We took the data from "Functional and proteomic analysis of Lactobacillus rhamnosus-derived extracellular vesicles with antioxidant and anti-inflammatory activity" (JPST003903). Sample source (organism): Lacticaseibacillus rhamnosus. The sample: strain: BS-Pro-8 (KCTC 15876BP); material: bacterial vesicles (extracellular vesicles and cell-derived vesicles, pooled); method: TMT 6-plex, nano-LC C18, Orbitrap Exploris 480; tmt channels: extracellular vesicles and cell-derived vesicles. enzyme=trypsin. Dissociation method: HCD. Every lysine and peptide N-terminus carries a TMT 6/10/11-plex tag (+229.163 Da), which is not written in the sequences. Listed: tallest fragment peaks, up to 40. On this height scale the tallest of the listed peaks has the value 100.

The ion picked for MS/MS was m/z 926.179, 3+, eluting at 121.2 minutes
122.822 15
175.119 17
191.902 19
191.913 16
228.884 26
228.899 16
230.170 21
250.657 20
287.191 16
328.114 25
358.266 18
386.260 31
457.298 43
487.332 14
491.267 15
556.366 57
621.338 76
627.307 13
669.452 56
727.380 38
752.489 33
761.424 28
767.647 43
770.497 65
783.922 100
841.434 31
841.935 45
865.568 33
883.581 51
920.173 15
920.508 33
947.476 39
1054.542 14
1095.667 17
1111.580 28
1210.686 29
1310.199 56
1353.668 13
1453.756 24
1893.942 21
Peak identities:
175.12 → y1 +R
627.31 → y5
621.34 → y8^2 +QKE
1453.76 → y10 +PD
727.38 → y10^2
783.92 → y11^2 +L
841.43 → y12^2 +D
1893.94 → y14 +PD
947.48 → y14^2
1054.54 → y16^2 +TI
287.19 → b1 +G
386.26 → b2 +V
457.30 → b3 +A
556.37 → b4 +V
669.45 → b5 +L
770.50 → b6 +T
883.58 → b7 +I
1095.67 → b9 +PD
1210.69 → b10 +D
752.49 → b6-H2O
865.57 → b7-H2O
358.27 → a2
920.17 → parent-H2O^3
920.51 → parent-NH3^3
328.11 → PDD internal
230.17 → tag ion
841.94 → y12^2+i
Match: GVAVLTIPDDLPDQKETTSYR
Confidence: secure, 99%
Modified residues: only the fixed ones | Elemental formula: C117[13C]8H204N28[15N]2O40 | Monoisotopic mass: 2775.5060 Da | Share of listed intensity explained: 76% | Cleavages seen: 13 of 20 | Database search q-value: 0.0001 | Precursor neutral mass: 2775.515 Da | Order not shown by the fragments: P8-D9, P12-D13, Q14-E16, T17-Y20